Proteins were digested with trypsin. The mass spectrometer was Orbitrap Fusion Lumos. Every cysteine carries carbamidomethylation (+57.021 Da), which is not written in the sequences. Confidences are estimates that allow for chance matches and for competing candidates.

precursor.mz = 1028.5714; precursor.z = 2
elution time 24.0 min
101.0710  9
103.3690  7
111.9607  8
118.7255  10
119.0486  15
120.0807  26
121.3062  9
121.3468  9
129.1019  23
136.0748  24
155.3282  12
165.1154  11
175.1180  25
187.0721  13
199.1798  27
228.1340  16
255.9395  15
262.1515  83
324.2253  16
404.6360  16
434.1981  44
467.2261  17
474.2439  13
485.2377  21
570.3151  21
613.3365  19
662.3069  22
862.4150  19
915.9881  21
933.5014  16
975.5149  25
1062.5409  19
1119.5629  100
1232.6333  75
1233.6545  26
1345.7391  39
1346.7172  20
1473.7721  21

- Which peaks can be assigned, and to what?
  1119.5629 = y11, 262.1515 = y2, 1232.6333 = y12, 434.1981 = y4, 1345.7391 = y13, 199.1798 = a2, 975.5149 = y9, 175.1180 = y1, 662.3069 = y6, 1473.7721 = y15, 1062.5409 = y10, 862.4150 = y8, 324.2253 = b3

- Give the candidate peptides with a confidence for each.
  1. LIPTGTGALLGSLTVLDGDSR - near certain